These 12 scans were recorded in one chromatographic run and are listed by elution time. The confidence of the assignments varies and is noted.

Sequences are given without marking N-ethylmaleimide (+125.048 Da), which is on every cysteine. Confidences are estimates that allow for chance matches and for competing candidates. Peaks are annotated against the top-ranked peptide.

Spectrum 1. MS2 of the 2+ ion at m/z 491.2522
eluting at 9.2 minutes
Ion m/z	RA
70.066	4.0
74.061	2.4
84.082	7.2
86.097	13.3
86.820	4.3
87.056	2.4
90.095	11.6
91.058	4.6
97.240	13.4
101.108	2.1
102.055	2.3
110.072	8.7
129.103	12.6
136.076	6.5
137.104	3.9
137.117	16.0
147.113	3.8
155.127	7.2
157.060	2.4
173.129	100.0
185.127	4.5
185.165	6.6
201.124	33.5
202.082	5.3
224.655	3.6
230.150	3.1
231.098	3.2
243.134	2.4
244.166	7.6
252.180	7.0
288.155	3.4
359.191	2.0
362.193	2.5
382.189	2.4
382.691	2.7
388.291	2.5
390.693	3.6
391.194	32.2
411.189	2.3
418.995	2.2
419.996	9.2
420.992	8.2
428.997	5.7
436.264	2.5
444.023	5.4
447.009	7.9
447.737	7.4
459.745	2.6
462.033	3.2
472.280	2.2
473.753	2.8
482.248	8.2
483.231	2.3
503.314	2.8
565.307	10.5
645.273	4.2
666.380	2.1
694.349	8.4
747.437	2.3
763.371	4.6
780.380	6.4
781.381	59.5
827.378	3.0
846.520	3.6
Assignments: y1 at 155.127, y3 at 436.264, y4 at 565.307, y5 at 694.349, y6 at 781.381, y6++ at 391.194, y7++ at 447.737, b2 at 201.124, b3 at 288.155, b7 at 827.378, y1-H2O at 137.117, y6-H2O at 763.371, y6-H2O++ at 382.189, a2 at 173.129, parent-H2O++ at 482.248, ER[+10.0083]D internal at 411.189, immonium L/I at 86.097, immonium E at 102.055
Proposed peptide: SLSEER[+10.0083]DK[+8.0142], 99%

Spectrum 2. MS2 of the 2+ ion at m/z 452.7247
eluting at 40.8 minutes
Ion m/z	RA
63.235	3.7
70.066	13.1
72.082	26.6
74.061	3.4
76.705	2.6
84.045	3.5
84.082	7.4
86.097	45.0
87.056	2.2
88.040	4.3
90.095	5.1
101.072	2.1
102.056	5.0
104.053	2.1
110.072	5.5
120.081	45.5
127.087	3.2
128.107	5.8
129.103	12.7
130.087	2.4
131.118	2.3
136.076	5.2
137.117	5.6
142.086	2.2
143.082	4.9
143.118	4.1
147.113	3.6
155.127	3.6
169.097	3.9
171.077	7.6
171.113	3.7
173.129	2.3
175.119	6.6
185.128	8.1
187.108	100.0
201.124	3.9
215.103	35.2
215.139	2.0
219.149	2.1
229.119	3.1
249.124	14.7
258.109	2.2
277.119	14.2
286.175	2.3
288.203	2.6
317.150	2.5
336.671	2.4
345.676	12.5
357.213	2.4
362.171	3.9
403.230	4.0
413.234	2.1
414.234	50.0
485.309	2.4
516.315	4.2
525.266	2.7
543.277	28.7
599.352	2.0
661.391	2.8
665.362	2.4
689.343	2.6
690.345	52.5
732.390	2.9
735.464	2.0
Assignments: y1 at 185.128, y2 at 286.175, y3 at 357.213, y4 at 414.234, y5 at 543.277, y6 at 690.345, y6++ at 345.676, b2 at 215.103, b3 at 362.171, y5-H2O at 525.266, y6-H2O++ at 336.671, a1 at 88.040, a2 at 187.108, FE-CO internal at 249.124, EGA internal at 258.109, FE internal at 277.119, immonium V at 72.082, immonium T at 74.061, immonium E-H2O at 84.045, immonium E at 102.056, immonium F at 120.081
Proposed peptide: DVFEGATR[+10.0083], 99%

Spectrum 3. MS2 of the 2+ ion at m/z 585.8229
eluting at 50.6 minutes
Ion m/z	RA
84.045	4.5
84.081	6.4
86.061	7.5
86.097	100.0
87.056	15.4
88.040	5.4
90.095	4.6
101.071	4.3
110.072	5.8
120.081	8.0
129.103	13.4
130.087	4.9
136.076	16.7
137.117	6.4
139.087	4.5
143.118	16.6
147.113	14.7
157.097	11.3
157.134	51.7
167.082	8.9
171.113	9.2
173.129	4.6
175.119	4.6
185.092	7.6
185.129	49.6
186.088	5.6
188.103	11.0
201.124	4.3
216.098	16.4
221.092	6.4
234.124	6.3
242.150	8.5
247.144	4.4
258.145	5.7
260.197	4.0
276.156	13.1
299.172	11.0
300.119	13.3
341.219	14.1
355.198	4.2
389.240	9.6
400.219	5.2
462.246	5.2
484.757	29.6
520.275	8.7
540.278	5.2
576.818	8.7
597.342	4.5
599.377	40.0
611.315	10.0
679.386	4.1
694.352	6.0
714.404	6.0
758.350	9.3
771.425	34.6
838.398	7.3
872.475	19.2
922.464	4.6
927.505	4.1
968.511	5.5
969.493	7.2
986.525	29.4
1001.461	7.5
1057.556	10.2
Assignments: y1 at 147.113, y2 at 276.156, y3 at 389.240, y5 at 599.377, y6 at 714.404, y7 at 771.425, y8 at 872.475, y9 at 986.525, y10 at 1057.556, b2 at 185.129, b3 at 299.172, b4 at 400.219, y1-H2O at 129.103, y1-NH3 at 130.087, y2-H2O at 258.145, y9-H2O at 968.511, y9-NH3 at 969.493, y9-H2O++ at 484.757, y10-H2O++ at 520.275, a2 at 157.134, parent-H2O++ at 576.818, AN internal at 186.088, NT-CO internal at 188.103, NT internal at 216.098, immonium E-H2O at 84.045, immonium K-NH3 at 84.081, immonium L/I at 86.097, immonium N at 87.056
Proposed peptide: LANTGN[+0.9840]PIIEK, 99%

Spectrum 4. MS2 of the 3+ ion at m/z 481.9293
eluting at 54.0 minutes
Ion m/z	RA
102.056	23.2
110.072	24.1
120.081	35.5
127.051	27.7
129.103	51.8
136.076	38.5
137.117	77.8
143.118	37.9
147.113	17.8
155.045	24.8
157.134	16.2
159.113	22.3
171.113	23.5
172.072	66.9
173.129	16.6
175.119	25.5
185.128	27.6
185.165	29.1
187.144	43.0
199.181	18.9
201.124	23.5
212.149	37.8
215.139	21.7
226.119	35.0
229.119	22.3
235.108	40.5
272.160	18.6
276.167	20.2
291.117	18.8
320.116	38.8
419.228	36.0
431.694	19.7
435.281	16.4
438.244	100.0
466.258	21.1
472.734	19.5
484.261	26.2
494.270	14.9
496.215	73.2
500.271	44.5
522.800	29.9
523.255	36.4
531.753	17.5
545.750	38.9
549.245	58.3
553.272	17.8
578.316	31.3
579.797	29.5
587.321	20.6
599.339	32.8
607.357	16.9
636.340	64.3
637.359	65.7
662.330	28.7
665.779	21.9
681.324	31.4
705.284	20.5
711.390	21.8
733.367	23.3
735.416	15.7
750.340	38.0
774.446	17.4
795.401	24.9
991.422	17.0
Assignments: y2 at 212.149, y4 at 438.244, y5 at 553.272, y7 at 795.401, y8++ at 466.258, y9++ at 522.800, y10++ at 587.321, b2 at 172.072, y1-H2O at 137.117, y10-H2O++ at 578.316, b2-NH3 at 155.045, immonium E at 102.056
Proposed peptide: GNVEIK[+8.0142]EIDPEGK[+8.0142], 99%

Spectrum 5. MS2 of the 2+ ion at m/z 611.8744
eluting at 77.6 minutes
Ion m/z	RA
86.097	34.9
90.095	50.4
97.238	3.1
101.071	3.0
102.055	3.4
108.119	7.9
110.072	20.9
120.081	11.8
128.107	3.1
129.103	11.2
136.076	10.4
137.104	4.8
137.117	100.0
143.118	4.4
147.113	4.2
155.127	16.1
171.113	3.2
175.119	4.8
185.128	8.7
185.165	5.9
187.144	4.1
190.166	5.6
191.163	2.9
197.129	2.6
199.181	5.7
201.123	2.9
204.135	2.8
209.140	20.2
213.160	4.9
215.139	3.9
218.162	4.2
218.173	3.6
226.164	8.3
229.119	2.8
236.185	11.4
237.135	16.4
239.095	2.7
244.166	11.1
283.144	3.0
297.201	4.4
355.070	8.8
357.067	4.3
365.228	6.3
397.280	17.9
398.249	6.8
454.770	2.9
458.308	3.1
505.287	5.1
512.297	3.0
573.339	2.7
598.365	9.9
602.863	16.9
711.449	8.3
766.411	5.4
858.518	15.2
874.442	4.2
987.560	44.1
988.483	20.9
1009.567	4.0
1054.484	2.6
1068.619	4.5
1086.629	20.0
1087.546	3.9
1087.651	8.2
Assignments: y1 at 155.127, y2 at 226.164, y3 at 297.201, y4 at 398.249, y6 at 598.365, y7 at 711.449, y8 at 858.518, y9 at 987.560, y10 at 1086.629, b2 at 236.185, b3 at 365.228, b4 at 512.297, b10 at 1068.619, y1-H2O at 137.117, y2-NH3 at 209.140, b2-H2O at 218.173, b8-H2O++ at 454.770, parent-H2O++ at 602.863, immonium L/I at 86.097, immonium E at 102.055, immonium F at 120.081
Proposed peptide: K[+8.0142]VEFLSLTAAK[+8.0142], 99%

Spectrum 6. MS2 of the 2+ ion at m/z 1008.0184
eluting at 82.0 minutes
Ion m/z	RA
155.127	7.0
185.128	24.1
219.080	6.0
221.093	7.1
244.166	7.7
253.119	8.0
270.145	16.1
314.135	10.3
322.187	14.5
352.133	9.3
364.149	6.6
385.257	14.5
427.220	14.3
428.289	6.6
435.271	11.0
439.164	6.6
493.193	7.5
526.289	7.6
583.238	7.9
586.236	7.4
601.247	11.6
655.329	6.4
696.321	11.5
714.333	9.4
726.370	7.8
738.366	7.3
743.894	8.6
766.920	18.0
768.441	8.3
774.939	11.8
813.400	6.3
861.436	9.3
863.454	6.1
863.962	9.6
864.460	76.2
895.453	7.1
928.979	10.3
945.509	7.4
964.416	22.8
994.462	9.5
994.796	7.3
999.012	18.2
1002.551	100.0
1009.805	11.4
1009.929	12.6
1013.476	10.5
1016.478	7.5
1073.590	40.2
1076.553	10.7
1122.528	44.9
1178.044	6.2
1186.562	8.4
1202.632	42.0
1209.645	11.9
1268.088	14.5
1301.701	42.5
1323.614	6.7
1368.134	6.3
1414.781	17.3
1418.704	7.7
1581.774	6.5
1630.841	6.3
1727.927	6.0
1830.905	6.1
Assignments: y1 at 185.128, y2 at 322.187, y3 at 435.271, y6 at 768.441, y8 at 1002.551, y9 at 1073.590, y10 at 1202.632, y11 at 1301.701, y12 at 1414.781, y15 at 1727.927, y15++ at 864.460, y16++ at 928.979, b6 at 601.247, b7 at 714.333, b8 at 813.400, b10 at 1013.476, b17 at 1830.905, b6-H2O at 583.238, b7-H2O at 696.321, parent-H2O++ at 999.012, SEP internal at 314.135, PSEI internal at 427.220, PSEIV internal at 526.289, PSEIVE internal at 655.329
Proposed peptide: ASEPSEIVEAPHSFVIHR[+10.0083], 99%

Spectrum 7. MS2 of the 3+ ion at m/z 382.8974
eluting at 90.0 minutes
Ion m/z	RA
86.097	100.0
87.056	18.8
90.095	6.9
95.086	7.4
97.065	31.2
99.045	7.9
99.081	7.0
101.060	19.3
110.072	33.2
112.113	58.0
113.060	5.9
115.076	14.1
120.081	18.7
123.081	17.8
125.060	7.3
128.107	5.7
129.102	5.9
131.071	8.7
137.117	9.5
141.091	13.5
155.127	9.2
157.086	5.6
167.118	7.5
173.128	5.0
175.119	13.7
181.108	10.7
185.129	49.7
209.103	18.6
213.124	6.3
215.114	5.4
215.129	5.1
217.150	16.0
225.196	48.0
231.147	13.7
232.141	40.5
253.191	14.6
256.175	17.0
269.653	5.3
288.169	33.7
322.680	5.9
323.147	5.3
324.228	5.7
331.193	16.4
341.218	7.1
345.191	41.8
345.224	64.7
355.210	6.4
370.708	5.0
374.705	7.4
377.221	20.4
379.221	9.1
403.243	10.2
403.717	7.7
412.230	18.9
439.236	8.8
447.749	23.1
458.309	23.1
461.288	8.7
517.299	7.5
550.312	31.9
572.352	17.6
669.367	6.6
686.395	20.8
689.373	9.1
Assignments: y1 at 175.119, y2 at 232.141, y3 at 345.224, y4 at 458.309, y5 at 572.352, y6 at 686.395, y7++ at 412.230, y8++ at 447.749, b2 at 253.191, b3 at 324.228, b4 at 461.288, b4++ at 231.147, b5++ at 288.169, b6 at 689.373, b6++ at 345.191, y2-NH3 at 215.114, y6-NH3 at 669.367, y7-NH3++ at 403.717, y8-NH3++ at 439.236, a1 at 112.113, a2 at 225.196, parent-NH3+++ at 377.221, AH-CO internal at 181.108, LA internal at 185.129, AH internal at 209.103, AHN internal at 323.147, NLI internal at 341.218, immonium L/I at 86.097, immonium N at 87.056, immonium H at 110.072
Proposed peptide: [+26.0157]-ILAHNNLIGR, 75%

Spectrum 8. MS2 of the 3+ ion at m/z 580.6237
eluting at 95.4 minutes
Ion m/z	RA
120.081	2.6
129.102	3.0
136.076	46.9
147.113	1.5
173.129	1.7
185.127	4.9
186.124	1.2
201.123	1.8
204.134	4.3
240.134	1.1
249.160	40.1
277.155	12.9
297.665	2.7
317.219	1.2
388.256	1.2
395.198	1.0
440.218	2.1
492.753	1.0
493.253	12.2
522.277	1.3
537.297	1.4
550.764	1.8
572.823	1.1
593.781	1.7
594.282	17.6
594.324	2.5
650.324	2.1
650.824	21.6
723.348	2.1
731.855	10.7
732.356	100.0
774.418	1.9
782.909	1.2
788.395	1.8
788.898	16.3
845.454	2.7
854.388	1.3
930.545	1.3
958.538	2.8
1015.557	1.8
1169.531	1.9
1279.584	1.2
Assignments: y1 at 185.127, y4 at 594.324, y4++ at 297.665, y7++ at 493.253, y8++ at 550.764, y9++ at 594.282, y10++ at 650.824, y11++ at 732.356, y12++ at 788.898, b2 at 277.155, b3 at 440.218, y11-H2O++ at 723.348, a2 at 249.160, LS-CO internal at 173.129, LS internal at 201.123, immonium Y at 136.076
Proposed peptide: YLYLSDLYDR[+10.0083]NER[+10.0083], 99%

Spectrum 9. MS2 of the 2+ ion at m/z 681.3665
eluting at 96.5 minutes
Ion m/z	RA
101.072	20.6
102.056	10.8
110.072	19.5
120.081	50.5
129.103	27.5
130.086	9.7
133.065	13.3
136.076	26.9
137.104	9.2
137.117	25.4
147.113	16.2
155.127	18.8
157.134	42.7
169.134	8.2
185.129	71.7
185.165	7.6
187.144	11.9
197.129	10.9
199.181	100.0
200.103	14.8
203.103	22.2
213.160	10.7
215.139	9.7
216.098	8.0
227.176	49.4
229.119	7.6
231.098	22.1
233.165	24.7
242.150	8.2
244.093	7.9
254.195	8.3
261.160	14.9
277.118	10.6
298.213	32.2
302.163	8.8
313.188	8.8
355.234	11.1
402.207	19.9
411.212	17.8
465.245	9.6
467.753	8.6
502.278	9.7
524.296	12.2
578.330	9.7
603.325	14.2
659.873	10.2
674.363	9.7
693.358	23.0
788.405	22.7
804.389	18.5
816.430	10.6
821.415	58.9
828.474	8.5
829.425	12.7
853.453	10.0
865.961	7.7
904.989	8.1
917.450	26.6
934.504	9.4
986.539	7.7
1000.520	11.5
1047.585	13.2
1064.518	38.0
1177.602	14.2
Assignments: y1 at 155.127, y2 at 302.163, y4 at 502.278, y5 at 603.325, y6 at 674.363, y7 at 788.405, y8 at 917.450, y9 at 1064.518, y10 at 1177.602, b2 at 185.129, b3 at 298.213, y1-H2O at 137.117, y8-CH4SO at 853.453, y9-CH4SO at 1000.520, a2 at 157.134, immonium E at 102.056, immonium F at 120.081
Proposed peptide: ALLFENATSLM[+15.9949]K[+8.0142], 99%

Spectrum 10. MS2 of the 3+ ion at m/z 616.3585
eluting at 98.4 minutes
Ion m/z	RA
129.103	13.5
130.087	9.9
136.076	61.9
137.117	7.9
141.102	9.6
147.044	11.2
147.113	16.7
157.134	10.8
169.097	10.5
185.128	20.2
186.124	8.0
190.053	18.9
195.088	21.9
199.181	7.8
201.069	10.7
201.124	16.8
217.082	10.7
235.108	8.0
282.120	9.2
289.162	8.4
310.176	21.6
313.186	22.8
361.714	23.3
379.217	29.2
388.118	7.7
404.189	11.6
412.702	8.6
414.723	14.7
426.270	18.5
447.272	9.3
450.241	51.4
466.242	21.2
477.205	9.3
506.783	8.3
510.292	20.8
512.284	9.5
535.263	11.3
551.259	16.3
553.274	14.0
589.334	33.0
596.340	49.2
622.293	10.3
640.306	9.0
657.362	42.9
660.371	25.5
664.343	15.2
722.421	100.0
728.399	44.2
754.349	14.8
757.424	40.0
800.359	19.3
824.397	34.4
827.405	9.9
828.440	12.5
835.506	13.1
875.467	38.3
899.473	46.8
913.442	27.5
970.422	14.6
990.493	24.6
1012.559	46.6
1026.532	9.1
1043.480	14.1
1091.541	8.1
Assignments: -
Proposed peptide: no confident match

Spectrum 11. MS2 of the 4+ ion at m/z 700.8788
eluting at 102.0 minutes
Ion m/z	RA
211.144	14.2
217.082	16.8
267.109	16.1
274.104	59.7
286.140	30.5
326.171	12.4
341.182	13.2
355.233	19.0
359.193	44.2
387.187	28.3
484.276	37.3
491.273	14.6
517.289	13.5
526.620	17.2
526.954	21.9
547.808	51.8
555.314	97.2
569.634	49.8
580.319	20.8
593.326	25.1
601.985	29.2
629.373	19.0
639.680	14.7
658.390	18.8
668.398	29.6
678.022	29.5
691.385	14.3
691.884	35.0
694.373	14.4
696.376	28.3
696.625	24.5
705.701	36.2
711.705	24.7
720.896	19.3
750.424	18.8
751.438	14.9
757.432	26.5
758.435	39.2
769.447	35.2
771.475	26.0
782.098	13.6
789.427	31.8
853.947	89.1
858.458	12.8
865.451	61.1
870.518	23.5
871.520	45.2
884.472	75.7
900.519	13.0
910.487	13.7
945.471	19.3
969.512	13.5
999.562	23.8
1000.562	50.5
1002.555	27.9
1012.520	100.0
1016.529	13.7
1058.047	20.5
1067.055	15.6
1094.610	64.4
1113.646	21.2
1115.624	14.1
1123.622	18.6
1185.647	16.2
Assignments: y3 at 355.233, y4 at 484.276, y5 at 555.314, y6 at 668.398, y7 at 769.447, y8 at 884.472, y10 at 1094.610, y10++ at 547.808, y16++ at 910.487, y22+++ at 858.458, b9++ at 491.273, b13++ at 720.896, b14++ at 789.427, b14+++ at 526.620, b15++ at 853.947, b15+++ at 569.634, b16+++ at 601.985, b17+++ at 639.680, b18++ at 1016.529, b18+++ at 678.022, b19++ at 1067.055, b19+++ at 711.705, y7-H2O at 751.438, b19-H2O++ at 1058.047, parent-H2O++++ at 696.376, parent-NH3++++ at 696.625, PI internal at 211.144, DT internal at 217.082, EH internal at 267.109, PID internal at 326.171, b14+++ M+1 at 526.954
Proposed peptide: GGLTEHK[+8.0142]LHFAQLHEPIDTLAEAVR[+10.0083], 99%

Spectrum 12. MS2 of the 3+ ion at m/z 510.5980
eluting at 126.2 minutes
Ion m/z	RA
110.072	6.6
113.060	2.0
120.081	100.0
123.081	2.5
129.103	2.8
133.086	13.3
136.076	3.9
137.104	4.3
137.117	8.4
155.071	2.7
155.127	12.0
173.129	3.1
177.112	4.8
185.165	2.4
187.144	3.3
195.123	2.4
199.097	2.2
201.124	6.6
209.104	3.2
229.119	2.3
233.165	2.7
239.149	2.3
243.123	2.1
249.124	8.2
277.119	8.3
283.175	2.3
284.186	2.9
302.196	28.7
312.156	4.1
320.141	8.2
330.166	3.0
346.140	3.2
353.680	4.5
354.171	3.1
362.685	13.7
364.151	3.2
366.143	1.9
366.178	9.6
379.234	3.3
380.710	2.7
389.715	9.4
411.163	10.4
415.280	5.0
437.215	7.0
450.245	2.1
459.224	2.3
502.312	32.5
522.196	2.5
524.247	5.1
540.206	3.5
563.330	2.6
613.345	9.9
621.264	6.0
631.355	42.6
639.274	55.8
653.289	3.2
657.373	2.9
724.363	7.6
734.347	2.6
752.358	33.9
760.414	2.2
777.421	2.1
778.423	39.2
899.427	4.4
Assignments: y1 at 155.127, y2 at 302.196, y3 at 415.280, y4 at 502.312, y5 at 631.355, y6 at 778.423, y6++ at 389.715, b2 at 229.119, b3 at 366.178, b4 at 437.215, b5 at 524.247, b6 at 639.274, b6++ at 320.141, b7 at 752.358, b8 at 899.427, y1-H2O at 137.117, y2-H2O at 284.186, y5-H2O at 613.345, y6-H2O at 760.414, y6-H2O++ at 380.710, b6-H2O at 621.264, b7-H2O at 734.347, a2 at 201.124, a7 at 724.363, HA internal at 209.104, FE-CO internal at 249.124, FE internal at 277.119, ESI-H2O internal at 312.156, ESI internal at 330.166, FES-H2O internal at 346.140, FES internal at 364.151, HASD internal at 411.163, immonium H at 110.072, immonium F at 120.081
Proposed peptide: VEHASDIFESIFK[+8.0142], 99%

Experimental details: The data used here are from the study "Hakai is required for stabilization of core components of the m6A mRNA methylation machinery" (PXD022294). The sample originates from Drosophila melanogaster. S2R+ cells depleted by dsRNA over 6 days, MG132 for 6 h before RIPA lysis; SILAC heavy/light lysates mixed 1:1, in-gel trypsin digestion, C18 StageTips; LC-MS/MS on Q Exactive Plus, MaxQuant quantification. Experimental condition: strain: S2R+; material: cells; silac mix: Hakai knockdown (heavy) vs lacZ control knockdown (light), forward. Protease for the digest: trypsin. Fragmentation was carried out by HCD, with Q Exactive Plus as the instrument.